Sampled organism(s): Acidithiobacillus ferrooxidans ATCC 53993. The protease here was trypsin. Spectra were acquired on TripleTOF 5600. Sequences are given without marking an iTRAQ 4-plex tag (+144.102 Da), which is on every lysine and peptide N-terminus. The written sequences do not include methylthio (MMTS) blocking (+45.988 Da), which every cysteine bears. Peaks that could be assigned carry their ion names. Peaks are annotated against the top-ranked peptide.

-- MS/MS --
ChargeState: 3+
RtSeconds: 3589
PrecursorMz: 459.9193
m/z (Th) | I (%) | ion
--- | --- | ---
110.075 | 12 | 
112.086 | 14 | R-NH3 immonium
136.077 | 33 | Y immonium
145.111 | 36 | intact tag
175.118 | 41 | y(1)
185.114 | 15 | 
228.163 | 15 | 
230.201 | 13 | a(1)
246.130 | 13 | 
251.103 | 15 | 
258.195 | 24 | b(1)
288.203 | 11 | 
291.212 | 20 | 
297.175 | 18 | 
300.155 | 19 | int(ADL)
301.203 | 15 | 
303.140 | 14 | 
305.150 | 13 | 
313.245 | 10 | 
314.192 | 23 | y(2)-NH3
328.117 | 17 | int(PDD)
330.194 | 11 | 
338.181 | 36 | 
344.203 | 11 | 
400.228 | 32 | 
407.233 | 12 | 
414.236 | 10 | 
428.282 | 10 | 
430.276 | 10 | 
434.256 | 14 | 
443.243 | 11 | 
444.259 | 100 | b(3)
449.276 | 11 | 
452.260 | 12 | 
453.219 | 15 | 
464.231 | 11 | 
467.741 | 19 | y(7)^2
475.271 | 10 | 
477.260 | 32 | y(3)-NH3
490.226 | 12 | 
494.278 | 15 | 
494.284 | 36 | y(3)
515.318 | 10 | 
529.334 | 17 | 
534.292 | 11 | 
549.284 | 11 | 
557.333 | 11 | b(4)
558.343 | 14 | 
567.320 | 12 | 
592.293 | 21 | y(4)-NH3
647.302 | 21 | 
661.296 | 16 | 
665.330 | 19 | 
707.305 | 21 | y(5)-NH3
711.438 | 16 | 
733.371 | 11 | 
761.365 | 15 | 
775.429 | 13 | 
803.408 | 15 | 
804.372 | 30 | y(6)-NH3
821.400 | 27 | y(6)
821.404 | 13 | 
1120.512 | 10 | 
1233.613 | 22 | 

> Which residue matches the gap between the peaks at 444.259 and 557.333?
Observed 113.074, residue mass 113.084, matched to leucine or isoleucine (L/I).

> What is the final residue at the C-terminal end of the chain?
R, that is, arginine.

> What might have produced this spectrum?
IADLPDDYRR, 99%